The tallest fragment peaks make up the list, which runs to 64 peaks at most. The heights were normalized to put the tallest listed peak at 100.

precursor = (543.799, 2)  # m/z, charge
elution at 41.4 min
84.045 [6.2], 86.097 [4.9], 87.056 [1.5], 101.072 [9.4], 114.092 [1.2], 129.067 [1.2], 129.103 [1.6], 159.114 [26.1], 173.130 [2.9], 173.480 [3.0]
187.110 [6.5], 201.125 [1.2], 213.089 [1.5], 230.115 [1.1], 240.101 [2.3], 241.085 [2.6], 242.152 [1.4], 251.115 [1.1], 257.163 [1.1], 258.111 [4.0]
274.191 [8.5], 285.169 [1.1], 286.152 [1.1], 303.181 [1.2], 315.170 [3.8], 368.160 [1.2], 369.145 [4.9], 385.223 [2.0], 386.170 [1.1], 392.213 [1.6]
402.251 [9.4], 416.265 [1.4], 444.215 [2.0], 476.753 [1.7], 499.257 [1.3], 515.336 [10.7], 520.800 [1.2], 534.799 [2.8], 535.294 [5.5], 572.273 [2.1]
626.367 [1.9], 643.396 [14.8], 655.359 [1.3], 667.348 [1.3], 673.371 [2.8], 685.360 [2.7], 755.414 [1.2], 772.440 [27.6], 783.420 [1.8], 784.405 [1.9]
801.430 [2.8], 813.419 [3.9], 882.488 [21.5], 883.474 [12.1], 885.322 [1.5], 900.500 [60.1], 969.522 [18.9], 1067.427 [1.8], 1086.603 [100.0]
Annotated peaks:
- 274.191: y2 +RV
- 402.251: y3 +Q
- 515.336: y4 +L
- 643.396: y5 +Q
- 772.440: y6 +E
- 900.500: y7 +Q
- 187.110: b2 +SV
- 315.170: b3 +Q
- 444.215: b4 +E
- 572.273: b5 +Q
- 685.360: b6 +L
- 813.419: b7 +Q
- 969.522: b8 +R
- 257.163: y2-17
- 385.223: y3-17
- 626.367: y5-17
- 755.414: y6-17
- 882.488: y7-18
- 883.474: y7-17
- 667.348: b6-18
- 476.753: b8-17^2+
- 159.114: a2
- 534.799: parent-18^2+
- 535.294: parent-17^2+
- 1086.603: parent
- 230.115: QE-28 internal
- 240.101: QE-18 internal
- 242.152: QL internal
- 258.111: QE internal
- 285.169: QR internal
- 368.160: QEQ-18 internal
- 386.170: QEQ internal
- 499.257: QEQL internal
- 84.045: Imm-E-18
- 86.097: Imm-L/I
- 101.072: Imm-Q
Proposed peptide: SVQEQLQRV
Reliability: high, 99%
Also possible: none
Bonds covered: 7 of 8; Source protein: Nucleosome-remodeling factor subunit BPTF (BPTF, Q12830); Species: Homo sapiens; Order not fixed by the main ion series: S1-V2

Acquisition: organism=Homo sapiens. Recorded for this sample: run type: fraction series; strain: SK-N-MC expressing HLA-A*02:01; material: cells; health: Ewing sarcoma; treatment: untreated; extract: HLA class I peptides (bb7.2 immunoprecipitation); fraction: 5. Protease: none. Instrument: Orbitrap Fusion.